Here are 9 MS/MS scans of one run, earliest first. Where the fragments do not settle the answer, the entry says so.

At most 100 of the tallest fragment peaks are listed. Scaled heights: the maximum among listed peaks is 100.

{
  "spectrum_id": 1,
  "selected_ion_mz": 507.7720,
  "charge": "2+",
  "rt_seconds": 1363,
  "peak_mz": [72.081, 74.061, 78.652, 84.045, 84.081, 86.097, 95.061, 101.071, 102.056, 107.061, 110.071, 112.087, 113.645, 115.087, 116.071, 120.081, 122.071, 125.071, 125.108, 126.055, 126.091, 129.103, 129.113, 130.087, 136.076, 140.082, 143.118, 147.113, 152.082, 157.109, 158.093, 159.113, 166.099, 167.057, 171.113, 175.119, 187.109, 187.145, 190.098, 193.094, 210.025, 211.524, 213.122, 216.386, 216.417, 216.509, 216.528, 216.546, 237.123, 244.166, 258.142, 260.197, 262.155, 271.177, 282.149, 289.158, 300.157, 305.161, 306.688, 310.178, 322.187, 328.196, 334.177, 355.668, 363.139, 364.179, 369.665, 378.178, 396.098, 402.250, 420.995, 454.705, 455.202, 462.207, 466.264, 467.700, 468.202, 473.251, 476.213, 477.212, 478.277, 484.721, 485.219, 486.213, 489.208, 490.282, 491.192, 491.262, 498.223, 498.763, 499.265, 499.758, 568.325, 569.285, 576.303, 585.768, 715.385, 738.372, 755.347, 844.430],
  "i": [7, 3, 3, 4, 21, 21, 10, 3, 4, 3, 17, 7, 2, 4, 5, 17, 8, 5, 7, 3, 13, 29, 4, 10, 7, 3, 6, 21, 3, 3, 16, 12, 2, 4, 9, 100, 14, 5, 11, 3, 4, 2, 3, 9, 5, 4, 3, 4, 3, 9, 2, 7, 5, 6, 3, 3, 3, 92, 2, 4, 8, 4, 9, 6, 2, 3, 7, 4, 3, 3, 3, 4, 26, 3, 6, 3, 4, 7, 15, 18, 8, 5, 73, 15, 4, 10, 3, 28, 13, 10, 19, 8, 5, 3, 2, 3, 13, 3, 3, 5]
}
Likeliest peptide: (ac)-KEFGGGHIK
Probability: 45%
Not ruled out: n/a
Neutral mass: 1013.529 Da
Peak assignments: imm. E-H2O = 84.045, imm. K-NH3 = 84.081, imm. L/I = 86.097, imm. E = 102.056, imm. H = 110.071, imm. F = 120.081, y(1)-H2O = 129.103, y(1)-NH3 = 130.087, a(1) = 143.118, y(1) = 147.113, b(1) = 171.113, y(2) = 260.197, b(2)-H2O = 282.149, b(2) = 300.157, b(7)-NH3²⁺ = 369.665, b(7)²⁺ = 378.178, precursor-H2O²⁺ = 498.763, y(6) = 568.325, y(7) = 715.385, b(7) = 755.347, y(8) = 844.430

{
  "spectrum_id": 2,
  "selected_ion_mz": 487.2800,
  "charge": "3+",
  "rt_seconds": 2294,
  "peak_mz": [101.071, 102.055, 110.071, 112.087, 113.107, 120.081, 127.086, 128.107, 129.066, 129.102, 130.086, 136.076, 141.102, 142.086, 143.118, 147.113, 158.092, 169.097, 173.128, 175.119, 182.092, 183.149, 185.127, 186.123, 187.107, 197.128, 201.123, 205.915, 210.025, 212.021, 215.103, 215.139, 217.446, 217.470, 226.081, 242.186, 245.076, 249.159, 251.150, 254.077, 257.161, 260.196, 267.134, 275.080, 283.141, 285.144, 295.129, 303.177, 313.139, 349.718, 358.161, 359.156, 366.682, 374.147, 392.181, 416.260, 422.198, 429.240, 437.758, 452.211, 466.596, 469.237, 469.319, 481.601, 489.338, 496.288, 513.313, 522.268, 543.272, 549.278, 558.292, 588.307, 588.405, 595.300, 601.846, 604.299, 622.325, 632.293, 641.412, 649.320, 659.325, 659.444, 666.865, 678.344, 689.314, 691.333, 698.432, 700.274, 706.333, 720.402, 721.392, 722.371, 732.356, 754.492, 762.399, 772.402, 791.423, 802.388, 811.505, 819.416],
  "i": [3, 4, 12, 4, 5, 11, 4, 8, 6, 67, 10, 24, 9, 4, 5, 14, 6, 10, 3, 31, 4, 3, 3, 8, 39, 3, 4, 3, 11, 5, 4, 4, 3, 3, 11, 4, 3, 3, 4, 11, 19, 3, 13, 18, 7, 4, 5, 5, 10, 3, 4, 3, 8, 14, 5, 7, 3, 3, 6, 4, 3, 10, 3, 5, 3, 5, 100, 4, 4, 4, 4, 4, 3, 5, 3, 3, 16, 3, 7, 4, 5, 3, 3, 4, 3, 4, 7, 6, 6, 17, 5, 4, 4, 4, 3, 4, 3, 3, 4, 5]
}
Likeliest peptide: KED(cam)LYLKPIQR
Probability: 40%
Not ruled out: KEDLYLK(cam)PIQR (confidence 20%); KE(cam)DLYLKPIQR (confidence 10%)
The site of the modification is ambiguous.
Neutral mass: 1458.818 Da
Peak assignments for the leading candidate: imm. Q = 101.071, imm. E = 102.055, imm. R-NH3 = 112.087, imm. Y = 136.076, y(1)-NH3 = 158.092, y(1) = 175.119, y(4)²⁺ = 257.161, y(2) = 303.177, y(3) = 416.260, precursor-NH3³⁺ = 481.601, y(4)-NH3 = 496.288, y(4) = 513.313, b(4) = 543.272, y(9)²⁺ = 601.846, y(5) = 641.412, a(5) = 678.344, b(5)-NH3 = 689.314, b(5) = 706.333, y(6) = 754.492, b(6)-NH3 = 802.388, b(6) = 819.416

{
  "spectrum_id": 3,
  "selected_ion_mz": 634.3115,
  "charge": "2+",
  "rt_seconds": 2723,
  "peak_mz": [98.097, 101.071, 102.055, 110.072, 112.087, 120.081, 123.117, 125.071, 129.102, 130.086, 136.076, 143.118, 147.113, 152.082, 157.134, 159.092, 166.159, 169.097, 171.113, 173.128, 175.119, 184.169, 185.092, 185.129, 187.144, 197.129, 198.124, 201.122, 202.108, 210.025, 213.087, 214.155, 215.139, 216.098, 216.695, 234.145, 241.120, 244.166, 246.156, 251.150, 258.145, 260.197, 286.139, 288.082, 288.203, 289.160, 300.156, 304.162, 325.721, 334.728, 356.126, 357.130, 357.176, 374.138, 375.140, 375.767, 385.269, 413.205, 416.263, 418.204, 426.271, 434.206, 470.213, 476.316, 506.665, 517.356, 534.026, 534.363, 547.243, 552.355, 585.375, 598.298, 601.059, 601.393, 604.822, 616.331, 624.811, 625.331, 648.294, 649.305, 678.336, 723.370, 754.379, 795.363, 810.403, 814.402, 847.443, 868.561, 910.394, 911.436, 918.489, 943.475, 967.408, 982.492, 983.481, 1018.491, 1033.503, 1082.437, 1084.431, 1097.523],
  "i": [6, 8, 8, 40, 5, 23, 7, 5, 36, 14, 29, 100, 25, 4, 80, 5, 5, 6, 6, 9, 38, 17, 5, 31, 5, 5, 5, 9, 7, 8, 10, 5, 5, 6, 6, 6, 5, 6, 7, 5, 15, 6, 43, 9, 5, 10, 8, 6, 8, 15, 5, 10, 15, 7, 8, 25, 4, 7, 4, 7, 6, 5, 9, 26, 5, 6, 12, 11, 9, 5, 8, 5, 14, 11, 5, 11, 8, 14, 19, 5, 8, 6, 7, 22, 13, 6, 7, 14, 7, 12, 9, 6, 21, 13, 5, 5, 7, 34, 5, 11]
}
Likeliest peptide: (cam)-IDATSASM(ox)LASK
Probability: 85%
Not ruled out: n/a
Modified residues: carbamidomethylation on the N-terminus and oxidation on M8
Error: -3.2 ppm
Bond coverage: 7 of 11
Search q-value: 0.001
Neutral mass: 1266.608 Da
Peak assignments: y(1)-H2O = 129.102, y(1)-NH3 = 130.086, a(1) = 143.118, y(1) = 147.113, b(1) = 171.113, y(2) = 234.145, a(2) = 258.145, b(2) = 286.139, b(3) = 357.176, y(7) = 723.370, y(8) = 810.403, y(10)-CH4SO = 918.489, y(10) = 982.492, y(11) = 1097.523

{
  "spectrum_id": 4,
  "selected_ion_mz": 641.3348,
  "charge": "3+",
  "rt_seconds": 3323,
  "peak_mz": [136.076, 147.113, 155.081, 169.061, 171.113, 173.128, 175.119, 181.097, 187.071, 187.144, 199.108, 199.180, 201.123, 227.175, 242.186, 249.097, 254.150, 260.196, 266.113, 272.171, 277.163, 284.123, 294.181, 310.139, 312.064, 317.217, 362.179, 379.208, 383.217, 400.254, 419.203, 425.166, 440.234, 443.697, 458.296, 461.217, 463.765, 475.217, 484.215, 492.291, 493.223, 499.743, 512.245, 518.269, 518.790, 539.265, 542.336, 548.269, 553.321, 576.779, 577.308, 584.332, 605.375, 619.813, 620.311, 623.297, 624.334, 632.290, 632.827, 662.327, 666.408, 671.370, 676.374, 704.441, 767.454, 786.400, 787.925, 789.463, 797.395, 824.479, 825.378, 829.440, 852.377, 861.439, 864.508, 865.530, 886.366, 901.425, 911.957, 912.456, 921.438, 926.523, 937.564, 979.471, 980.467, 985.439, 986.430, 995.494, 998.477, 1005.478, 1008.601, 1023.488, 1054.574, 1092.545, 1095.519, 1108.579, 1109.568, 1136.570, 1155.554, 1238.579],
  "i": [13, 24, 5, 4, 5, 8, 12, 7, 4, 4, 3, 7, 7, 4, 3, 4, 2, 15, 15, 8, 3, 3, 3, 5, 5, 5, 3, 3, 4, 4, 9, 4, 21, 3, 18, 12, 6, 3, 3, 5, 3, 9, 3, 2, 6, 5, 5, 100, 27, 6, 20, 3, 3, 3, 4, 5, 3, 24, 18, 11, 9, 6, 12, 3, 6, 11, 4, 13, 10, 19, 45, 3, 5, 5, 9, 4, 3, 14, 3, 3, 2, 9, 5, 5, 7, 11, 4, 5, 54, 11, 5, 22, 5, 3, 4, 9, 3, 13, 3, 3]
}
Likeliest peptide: VTM(ox)GGDHSLAIGTIIGHAR
Probability: 99%
Not ruled out: n/a
Modified residues: oxidation on M3
Error: -0.7 ppm
Bond coverage: 12 of 18
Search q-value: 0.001
Neutral mass: 1920.983 Da
Peak assignments: a(2) = 173.128, y(1) = 175.119, b(2) = 201.123, y(5)²⁺ = 277.163, y(3) = 383.217, y(4) = 440.234, b(10)-H2O²⁺ = 484.215, b(10)²⁺ = 493.223, y(5) = 553.321, y(6) = 666.408, y(7) = 767.454, y(16)²⁺ = 787.925, y(8) = 824.479, y(17)-CH4SO²⁺ = 829.440, y(17)²⁺ = 861.439, y(18)²⁺ = 911.957, y(18)²⁺+i = 912.456, b(10)-CH4SO = 921.438, y(9) = 937.564, b(10) = 985.439, y(10) = 1008.601, b(12) = 1155.554, b(13)-H2O = 1238.579

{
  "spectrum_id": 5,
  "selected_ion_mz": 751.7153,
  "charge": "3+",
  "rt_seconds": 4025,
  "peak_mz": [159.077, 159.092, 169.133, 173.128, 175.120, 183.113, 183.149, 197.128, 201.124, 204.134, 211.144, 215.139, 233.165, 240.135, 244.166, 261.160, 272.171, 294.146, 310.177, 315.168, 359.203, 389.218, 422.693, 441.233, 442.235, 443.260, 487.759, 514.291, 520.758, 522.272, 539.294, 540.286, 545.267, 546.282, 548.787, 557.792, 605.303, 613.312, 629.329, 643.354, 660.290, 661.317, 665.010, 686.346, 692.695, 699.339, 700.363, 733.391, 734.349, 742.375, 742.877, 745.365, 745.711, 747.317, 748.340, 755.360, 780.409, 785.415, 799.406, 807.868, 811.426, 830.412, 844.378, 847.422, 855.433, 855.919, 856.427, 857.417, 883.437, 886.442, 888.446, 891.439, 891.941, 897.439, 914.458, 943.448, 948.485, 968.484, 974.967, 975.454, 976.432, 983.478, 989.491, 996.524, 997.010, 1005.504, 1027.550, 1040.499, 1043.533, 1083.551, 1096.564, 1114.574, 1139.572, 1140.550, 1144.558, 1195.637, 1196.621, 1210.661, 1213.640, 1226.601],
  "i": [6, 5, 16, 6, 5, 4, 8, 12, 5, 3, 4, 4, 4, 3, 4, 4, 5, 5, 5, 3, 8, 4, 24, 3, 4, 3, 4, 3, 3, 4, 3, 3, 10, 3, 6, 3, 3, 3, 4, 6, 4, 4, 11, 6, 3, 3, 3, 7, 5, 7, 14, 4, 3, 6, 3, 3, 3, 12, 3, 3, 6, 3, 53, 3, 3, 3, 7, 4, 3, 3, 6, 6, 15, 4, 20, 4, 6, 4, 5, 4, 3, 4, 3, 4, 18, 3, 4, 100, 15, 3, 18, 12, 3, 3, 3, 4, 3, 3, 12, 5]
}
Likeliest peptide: KQSVAN(deam)GVEISVPVPSDADSPR
Probability: 98%
Not ruled out: n/a
Modified residues: deamidation on N6
Error: -1.9 ppm
Bond coverage: 15 of 21
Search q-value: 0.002
Neutral mass: 2252.124 Da
Peak assignments: VP-CO internal = 169.133, IS-CO internal = 173.128, y(1) = 175.120, IS-H2O internal = 183.113, VP internal = 197.128, IS internal = 201.124, b(2)-NH3 = 240.135, y(2) = 272.171, b(6)²⁺ = 315.168, y(3) = 359.203, y(8)²⁺ = 422.693, b(4) = 443.260, y(10)²⁺ = 520.758, y(5) = 545.267, b(11)-H2O²⁺ = 548.787, b(11)²⁺ = 557.792, b(6) = 629.329, y(6) = 660.290, b(7) = 686.346, precursor-H2O³⁺ = 745.711, b(8) = 785.415, y(8) = 844.378, b(9)-NH3 = 897.439, b(9) = 914.458, y(9) = 943.448, b(10) = 1027.550, y(10) = 1040.499, b(11)-H2O = 1096.564, b(11) = 1114.574, y(11) = 1139.572, b(12)-H2O = 1195.637, b(12)-NH3 = 1196.621, b(12) = 1213.640, y(12) = 1226.601

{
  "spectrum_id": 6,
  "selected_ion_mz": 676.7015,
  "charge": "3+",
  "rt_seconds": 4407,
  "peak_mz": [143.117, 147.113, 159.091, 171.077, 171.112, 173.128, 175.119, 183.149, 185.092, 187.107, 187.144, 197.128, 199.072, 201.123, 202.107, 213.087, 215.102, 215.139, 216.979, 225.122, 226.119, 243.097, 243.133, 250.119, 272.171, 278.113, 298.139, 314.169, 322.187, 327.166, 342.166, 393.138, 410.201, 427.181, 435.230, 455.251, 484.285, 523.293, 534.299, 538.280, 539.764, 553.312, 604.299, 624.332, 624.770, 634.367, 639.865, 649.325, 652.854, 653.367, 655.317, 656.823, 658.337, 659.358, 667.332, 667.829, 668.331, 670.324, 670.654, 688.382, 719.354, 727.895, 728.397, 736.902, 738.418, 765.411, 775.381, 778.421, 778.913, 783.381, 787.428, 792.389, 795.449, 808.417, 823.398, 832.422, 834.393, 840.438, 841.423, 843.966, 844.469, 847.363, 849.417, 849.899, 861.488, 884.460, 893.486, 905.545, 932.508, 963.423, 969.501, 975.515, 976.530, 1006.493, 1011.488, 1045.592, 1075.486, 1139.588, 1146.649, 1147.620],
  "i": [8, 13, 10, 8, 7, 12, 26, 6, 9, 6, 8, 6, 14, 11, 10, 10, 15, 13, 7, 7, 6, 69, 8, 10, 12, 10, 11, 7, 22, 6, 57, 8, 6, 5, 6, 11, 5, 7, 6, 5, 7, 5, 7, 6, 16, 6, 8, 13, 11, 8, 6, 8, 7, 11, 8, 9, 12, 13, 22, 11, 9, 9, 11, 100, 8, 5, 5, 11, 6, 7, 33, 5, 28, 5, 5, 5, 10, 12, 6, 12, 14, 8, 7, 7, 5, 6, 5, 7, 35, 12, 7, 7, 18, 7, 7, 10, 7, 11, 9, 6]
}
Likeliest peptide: (+26)-TDVLTPAGTTIHGLHALER
Probability: 85%
Not ruled out: n/a
Modified residues: an acetaldehyde adduct on the N-terminus
Error: +1.3 ppm
Bond coverage: 12 of 18
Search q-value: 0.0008
Neutral mass: 2027.083 Da
Peak assignments: GL-CO internal = 143.117, GL internal = 171.112, y(1) = 175.119, LT-CO internal = 187.144, LT-H2O internal = 197.128, a(2) = 215.102, LT internal = 215.139, LE-H2O internal = 225.122, PAG internal = 226.119, b(2) = 243.097, LE internal = 243.133, a(3) = 314.169, LHA internal = 322.187, TPAG internal = 327.166, b(3) = 342.166, b(4) = 455.251, y(9)²⁺ = 523.293, b(5)-H2O = 538.280, y(12)²⁺ = 652.854, y(13)²⁺ = 688.382, y(14)-H2O²⁺ = 727.895, y(14)-NH3²⁺ = 728.397, y(14)²⁺ = 736.902, y(6) = 738.418, y(7)-NH3 = 778.421, y(15)-NH3²⁺ = 778.913, y(15)²⁺ = 787.428, y(7) = 795.449, y(16)²⁺ = 843.966, y(16)²⁺+i = 844.469, y(17)²⁺ = 893.486, y(8) = 932.508, y(9) = 1045.592, y(10) = 1146.649

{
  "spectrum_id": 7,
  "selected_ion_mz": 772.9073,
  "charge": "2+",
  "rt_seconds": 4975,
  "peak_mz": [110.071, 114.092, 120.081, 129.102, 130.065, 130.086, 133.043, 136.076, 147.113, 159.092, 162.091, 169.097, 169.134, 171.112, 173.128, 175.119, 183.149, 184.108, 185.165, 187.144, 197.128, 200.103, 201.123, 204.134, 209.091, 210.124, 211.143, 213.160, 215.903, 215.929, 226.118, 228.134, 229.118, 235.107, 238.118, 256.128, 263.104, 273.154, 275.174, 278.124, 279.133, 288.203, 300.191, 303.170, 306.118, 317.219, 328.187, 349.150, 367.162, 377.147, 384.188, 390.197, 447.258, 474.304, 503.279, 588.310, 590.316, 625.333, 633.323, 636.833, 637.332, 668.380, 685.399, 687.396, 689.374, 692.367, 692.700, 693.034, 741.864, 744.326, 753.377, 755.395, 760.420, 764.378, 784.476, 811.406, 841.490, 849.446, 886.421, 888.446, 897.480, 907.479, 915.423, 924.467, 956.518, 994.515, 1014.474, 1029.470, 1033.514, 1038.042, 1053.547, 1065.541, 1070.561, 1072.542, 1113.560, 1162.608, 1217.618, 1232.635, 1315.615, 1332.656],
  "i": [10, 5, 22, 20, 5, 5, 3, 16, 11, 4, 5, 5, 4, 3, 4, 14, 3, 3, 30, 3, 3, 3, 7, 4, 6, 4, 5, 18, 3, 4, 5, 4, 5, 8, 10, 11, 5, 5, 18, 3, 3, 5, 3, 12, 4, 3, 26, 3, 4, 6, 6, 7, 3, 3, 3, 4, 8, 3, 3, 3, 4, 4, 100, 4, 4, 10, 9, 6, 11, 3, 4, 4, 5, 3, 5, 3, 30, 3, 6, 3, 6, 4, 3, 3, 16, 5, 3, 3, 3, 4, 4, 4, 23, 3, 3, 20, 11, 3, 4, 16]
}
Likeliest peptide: VLDFNN(deam)GVPNSVLR
Probability: 99%
Not ruled out: n/a
Modified residues: deamidation on N6
Error: +0.4 ppm
Bond coverage: 10 of 13
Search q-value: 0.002
Neutral mass: 1543.800 Da
Peak assignments: imm. F = 120.081, VP-CO internal = 169.134, y(1) = 175.119, a(2) = 185.165, VP internal = 197.128, LD-CO internal = 201.123, b(2) = 213.160, LD internal = 229.118, DF-CO internal = 235.107, DF internal = 263.104, y(2) = 288.203, a(3) = 300.191, b(3) = 328.187, DFN internal = 377.147, y(4) = 474.304, y(6)-NH3 = 668.380, y(6) = 685.399, b(7)-NH3 = 744.326, y(7) = 784.476, y(8) = 841.490, y(9) = 956.518, y(10) = 1070.561, y(11) = 1217.618, y(12) = 1332.656

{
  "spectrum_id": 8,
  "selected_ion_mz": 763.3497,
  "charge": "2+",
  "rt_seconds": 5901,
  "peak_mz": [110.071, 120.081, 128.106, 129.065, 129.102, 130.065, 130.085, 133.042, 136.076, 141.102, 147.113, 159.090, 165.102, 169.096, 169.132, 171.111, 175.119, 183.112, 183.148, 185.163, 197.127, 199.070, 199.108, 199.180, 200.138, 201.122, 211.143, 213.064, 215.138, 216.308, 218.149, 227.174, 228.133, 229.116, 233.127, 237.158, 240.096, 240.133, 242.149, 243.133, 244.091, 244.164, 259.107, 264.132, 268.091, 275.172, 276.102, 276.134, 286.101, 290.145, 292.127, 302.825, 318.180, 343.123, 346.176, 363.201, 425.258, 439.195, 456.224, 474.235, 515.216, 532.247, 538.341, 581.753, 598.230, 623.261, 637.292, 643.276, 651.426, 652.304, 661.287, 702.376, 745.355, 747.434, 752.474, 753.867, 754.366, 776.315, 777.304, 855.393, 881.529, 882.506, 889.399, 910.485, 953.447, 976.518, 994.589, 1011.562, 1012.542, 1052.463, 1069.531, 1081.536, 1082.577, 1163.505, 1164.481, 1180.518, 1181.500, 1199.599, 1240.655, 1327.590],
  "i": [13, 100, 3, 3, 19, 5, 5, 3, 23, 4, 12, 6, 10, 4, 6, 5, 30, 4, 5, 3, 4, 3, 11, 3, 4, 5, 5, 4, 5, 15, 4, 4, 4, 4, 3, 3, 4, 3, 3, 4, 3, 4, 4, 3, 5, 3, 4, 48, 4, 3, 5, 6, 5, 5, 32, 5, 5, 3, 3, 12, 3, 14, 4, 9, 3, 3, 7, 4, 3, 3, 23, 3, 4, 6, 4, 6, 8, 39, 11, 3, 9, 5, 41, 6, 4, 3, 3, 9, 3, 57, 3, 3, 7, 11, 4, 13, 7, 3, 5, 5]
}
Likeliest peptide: (fo)-AVFQYIDENQDR
Probability: 90%
Not ruled out: n/a
Modified residues: formylation on the N-terminus
Error: +0.2 ppm
Bond coverage: 9 of 11
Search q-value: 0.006
Neutral mass: 1524.685 Da
Peak assignments: imm. F = 120.081, imm. Y = 136.076, a(2) = 171.111, y(1) = 175.119, b(2) = 199.108, ID-CO internal = 201.122, ID internal = 229.116, EN internal = 244.091, QY-CO internal = 264.132, FQ internal = 276.134, y(2) = 290.145, QY internal = 292.127, a(3) = 318.180, b(3) = 346.176, FQY internal = 439.195, b(4)-H2O = 456.224, b(4) = 474.235, y(4)-NH3 = 515.216, y(4) = 532.247, y(9)-H2O²⁺ = 581.753, b(5) = 637.292, y(5)-H2O = 643.276, y(5) = 661.287, y(6) = 776.315, y(7) = 889.399, y(8) = 1052.463, y(9)-NH3 = 1163.505, y(9) = 1180.518, y(10) = 1327.590

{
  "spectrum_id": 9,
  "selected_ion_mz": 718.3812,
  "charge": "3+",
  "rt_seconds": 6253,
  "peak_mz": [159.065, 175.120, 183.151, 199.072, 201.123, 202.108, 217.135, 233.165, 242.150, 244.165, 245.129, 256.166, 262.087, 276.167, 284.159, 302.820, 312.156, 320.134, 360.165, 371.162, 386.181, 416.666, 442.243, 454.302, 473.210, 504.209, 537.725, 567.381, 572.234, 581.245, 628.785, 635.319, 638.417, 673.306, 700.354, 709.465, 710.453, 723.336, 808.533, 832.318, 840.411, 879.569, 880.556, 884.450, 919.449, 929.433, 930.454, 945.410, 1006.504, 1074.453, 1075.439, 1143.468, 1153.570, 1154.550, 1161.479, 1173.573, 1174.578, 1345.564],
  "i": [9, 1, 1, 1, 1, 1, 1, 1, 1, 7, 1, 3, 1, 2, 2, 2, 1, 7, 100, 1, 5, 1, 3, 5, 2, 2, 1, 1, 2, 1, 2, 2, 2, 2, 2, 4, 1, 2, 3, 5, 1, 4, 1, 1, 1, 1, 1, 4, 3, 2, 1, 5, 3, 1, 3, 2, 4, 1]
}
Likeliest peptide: (ac)-RGTDEC(cam)AIESIAVAAIPIPK
Probability: 60%
Not ruled out: n/a
Neutral mass: 2152.122 Da
Peak assignments: AVA internal = 242.150, y(2) = 244.165, AAI internal = 256.166, b(7)²⁺ = 416.666, y(4) = 454.302, b(8)²⁺ = 473.210, b(9)²⁺ = 537.725, y(5) = 567.381, b(10)-H2O²⁺ = 572.234, b(10)²⁺ = 581.245, b(11)-H2O²⁺ = 628.785, y(6) = 638.417, b(12)²⁺ = 673.306, y(7) = 709.465, y(8) = 808.533, b(7) = 832.318, y(9) = 879.569, b(8) = 945.410, b(9) = 1074.453, b(10)-H2O = 1143.468, b(10) = 1161.479

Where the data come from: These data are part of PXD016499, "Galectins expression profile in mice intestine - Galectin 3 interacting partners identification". The specimen is from Mus musculus. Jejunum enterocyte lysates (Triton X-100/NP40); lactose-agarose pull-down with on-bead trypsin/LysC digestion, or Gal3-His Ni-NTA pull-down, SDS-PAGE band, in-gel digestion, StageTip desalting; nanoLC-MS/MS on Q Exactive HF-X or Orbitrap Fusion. Conditions of this sample: strain: C57BL/6; material: jejunum enterocytes. Proteins were subjected to digestion with trypsin. The technique used to fragment the peptides was HCD.